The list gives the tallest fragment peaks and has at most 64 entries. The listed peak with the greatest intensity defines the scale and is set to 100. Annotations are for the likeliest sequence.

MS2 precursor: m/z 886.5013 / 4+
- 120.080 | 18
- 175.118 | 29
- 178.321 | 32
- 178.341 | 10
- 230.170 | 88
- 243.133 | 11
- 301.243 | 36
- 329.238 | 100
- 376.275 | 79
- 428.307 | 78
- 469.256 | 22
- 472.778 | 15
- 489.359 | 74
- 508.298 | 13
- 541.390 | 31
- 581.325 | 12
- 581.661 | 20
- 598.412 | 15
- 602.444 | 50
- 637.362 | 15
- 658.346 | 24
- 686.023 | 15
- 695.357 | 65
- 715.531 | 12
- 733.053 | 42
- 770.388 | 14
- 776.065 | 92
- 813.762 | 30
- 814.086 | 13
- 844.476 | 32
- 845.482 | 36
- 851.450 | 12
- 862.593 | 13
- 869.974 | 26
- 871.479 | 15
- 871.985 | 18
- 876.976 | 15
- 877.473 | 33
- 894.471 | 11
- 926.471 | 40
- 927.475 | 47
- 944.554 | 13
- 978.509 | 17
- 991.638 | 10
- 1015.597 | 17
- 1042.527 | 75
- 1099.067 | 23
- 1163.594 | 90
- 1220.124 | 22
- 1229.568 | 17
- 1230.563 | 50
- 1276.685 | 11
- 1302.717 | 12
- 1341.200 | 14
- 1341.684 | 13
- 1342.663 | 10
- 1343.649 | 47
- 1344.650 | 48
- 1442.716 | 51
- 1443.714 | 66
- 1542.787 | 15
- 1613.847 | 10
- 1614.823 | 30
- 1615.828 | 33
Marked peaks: 776.065 [b19+++], 1163.594 [b19++], 230.170 [whole tag], 376.275 [y1], 1042.527 [b17++], 489.359 [y2], 695.357 [b17+++], 602.444 [y3], 733.053 [b18+++], 813.762 [b20+++], 869.974 [b14++], 1099.067 [b18++], 1220.124 [b20++], 120.080 [immonium F], 978.509 [b16++], 1341.200 [b22++], 862.593 [y5], 851.450 [b21+++], 715.531 [y4], 1276.685 [b21++], 894.471 [b22+++], 991.638 [y6]
Match: TLEGGRK[TMT6plex]PLHYAADC[Carbamidomethyl]GQLEILEFLLLK[TMT6plex]
Estimated confidence: 90%
Lower-ranked matches: none
Chemical formula: C156[13C]8H266N38[15N]2O44S
Matched intensity: 43%
Cleavages seen: 12 of 26
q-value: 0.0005
Source protein: Myotrophin (MTPN, P58546)
Species: Homo sapiens
Precursor neutral mass: 3541.976 Da

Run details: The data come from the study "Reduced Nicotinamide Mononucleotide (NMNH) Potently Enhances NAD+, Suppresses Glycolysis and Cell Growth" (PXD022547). Organism of origin: Homo sapiens. Recorded for this sample: material: cultured cells. The peptides result from digestion with trypsin. Precursors were fragmented using HCD; instrument: Orbitrap Fusion Lumos.